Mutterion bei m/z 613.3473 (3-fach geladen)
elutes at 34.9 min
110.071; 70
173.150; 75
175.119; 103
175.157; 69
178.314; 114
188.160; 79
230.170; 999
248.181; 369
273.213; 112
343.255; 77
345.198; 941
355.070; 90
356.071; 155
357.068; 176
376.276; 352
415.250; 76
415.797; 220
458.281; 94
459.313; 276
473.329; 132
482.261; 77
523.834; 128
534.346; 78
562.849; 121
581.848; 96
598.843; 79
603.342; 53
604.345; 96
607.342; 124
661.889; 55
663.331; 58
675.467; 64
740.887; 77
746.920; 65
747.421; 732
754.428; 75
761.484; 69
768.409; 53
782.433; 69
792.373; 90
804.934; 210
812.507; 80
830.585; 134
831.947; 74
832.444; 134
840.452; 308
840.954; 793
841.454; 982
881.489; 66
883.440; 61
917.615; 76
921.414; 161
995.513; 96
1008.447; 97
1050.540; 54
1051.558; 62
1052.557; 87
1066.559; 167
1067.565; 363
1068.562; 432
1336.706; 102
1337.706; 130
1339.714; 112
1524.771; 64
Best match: [TMT6plex]-N[Deamidated]GNFEESPK[TMT6plex]K[TMT6plex], 0.99
Mass error: +0.6 ppm; Intensity explained: 38%; Bonds covered: 7 of 9; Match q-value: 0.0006; From protein: F17A17.37 protein (ATHA2-1, Q9SFB1); Position in protein: 31-40; Measured neutral mass: 1837.020 Da
Ion assignments: intact tag at 230.170; b1 at 345.198; y1 at 376.276; y3^2 at 415.797; y4^2 at 459.313; y5^2 at 523.834; p-H2O^3 at 607.342; y7^2 at 661.889; b4 at 663.331; y9^2 at 747.421; b5 at 792.373; y3 at 830.585; y4 at 917.615; b6 at 921.414; b7 at 1008.447

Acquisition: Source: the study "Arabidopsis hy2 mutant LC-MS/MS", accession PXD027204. Organism: Arabidopsis thaliana. The protease used was trypsin. Tandem mass spectra were obtained on Orbitrap Fusion Lumos by means of HCD fragmentation.